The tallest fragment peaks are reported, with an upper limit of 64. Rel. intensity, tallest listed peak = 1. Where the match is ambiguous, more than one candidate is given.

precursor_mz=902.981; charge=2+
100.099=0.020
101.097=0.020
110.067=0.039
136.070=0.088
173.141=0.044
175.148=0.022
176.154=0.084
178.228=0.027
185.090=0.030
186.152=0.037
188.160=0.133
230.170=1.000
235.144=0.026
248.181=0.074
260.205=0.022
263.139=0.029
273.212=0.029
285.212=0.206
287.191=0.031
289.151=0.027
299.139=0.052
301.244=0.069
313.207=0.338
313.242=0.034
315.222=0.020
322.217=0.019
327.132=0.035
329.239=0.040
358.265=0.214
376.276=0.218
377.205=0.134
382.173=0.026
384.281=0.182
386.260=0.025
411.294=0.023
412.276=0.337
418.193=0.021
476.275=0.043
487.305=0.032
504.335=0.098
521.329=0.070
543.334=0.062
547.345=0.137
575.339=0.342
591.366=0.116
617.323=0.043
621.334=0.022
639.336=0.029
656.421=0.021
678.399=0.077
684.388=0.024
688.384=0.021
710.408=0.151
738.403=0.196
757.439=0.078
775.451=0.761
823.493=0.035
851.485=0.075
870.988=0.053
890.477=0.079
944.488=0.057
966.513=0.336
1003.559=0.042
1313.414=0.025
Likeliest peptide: (tmt)-M(ox)VYYLDPSSQK(tmt)
Chance of being right: 99%
Alternative assignments: none found
Mods: a TMT 6/10/11-plex tag on the N-terminus, oxidation on M1 and a TMT 6/10/11-plex tag on K11
Chemical formula: C76[13C]8H131N15[15N]2O24S
Calculated mass: 1803.9483 Da
Explained intensity: 63%
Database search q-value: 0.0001
Marked peaks: {"230.170": "cleaved tag", "775.451": "y5", "575.339": "b3-CH4SO", "412.276": "b2-CH4SO", "966.513": "b6-CH4SO", "376.276": "y1", "358.265": "y1-H2O", "738.403": "b4-CH4SO", "377.205": "b1", "591.366": "y3", "504.335": "y2", "890.477": "y6", "757.439": "y5-H2O", "678.399": "y4", "851.485": "b5-CH4SO", "870.988": "precursor-CH4SO++", "476.275": "b2", "1003.559": "y7", "487.305": "y2-NH3", "639.336": "b3"}

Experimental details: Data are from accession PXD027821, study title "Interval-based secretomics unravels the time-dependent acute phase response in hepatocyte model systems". The sample was sourced from Homo sapiens. Experimental condition: material: secretome (cell culture supernatant). The enzyme used for digestion was trypsin. Source instrument: Q Exactive.